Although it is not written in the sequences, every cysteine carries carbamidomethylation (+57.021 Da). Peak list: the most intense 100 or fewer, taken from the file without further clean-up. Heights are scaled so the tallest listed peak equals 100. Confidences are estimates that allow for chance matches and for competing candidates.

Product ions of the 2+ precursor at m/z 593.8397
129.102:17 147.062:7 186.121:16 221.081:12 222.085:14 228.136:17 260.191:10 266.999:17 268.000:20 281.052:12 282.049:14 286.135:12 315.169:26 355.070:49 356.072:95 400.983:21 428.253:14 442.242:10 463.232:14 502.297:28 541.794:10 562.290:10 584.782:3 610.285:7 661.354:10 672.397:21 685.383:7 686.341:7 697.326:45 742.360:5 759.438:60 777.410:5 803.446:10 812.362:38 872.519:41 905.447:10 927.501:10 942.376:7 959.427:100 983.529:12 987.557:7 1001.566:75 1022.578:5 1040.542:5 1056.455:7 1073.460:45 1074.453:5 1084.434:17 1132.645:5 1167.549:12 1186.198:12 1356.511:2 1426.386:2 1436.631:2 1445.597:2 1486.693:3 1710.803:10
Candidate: GKELSGLGNALK, fairly high
PTMs: none; Elemental formula: C51H91N15O17; Precursor error: -5.8 ppm; Cleavages seen: 6 of 11; Measured neutral mass: 1185.665 Da; Order not shown by the fragments: G1-K2, G6-L7, G8-A10, L11-K12
Fragment matches: 502.297 y5, 672.397 y7, 759.438 y8, 872.519 y9, 1001.566 y10, 186.121 b2, 315.169 b3, 428.253 b4, 685.383 b7, 927.501 b10, 129.102 y1-H2O, 1022.578 b11-H2O, 228.136 internal GLG

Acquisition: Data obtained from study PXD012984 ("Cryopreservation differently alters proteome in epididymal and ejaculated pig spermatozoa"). The specimen is from Sus scrofa domesticus. The study compares the proteome of fresh and frozen-thawed boar spermatozoa taken from the cauda epididymis and from the ejaculate of the same boars, which differ in how well they survive freezing. Four sperm sources (fresh and frozen-thawed, epididymal and ejaculated) were quantified by SWATH with three technical replicates each. Recorded for this sample: material: spermatozoa. Digest: trypsin. Data were collected on TripleTOF 5600.